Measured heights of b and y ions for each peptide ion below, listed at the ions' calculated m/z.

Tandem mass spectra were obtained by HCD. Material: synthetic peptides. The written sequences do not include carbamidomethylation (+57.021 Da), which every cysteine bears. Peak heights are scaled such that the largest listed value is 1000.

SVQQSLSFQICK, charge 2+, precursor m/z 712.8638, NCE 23
147.113 <130> y1
187.108 <260> b2
307.143 <430> y2
315.166 <390> b3
420.228 <230> y3
443.225 <160> b4
491.755 <10> y8++
530.257 <190> b5
548.286 <230> y4
555.784 <20> y9++
619.814 <1000> y10++
643.341 <90> b6
669.348 <30> y11++
695.354 <340> y5
730.373 <60> b7
782.387 <750> y6
877.441 <30> b8
895.471 <370> y7
982.503 <630> y8
1005.500 <60> b9
1110.561 <500> y9
1118.584 <80> b10
1238.620 <160> y10
1278.615 <30> b11

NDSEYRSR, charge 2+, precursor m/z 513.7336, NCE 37
175.119 <210> y1
230.077 <170> b2
262.151 <140> y2
291.161 <350> y4++
317.109 <40> b3
355.683 <40> y5++
399.199 <1000> y6++
456.712 <80> y7++
581.315 <50> y4
710.358 <20> y5
765.316 <30> b6
797.390 <50> y6
852.348 <40> b7

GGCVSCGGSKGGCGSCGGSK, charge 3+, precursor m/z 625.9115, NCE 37
115.050 <150> b2
147.113 <120> y1
234.145 <140> y2
275.081 <1000> b3
291.166 <120> y3
348.188 <240> y4
374.149 <20> b4
461.181 <20> b5
508.218 <180> y5
527.724 <130> y11++
571.240 <80> y12++
595.250 <100> y6
599.751 <100> y13++
628.261 <340> y14++
652.272 <220> y7
708.277 <390> y15++
751.793 <910> y16++
801.327 <190> y17++
812.303 <120> y8
869.324 <210> y9
881.342 <20> y18++
926.345 <870> y10
1054.440 <150> y11
1141.472 <80> y12
1198.494 <70> y13
1255.515 <180> y14
1415.546 <20> y15
1502.578 <20> y16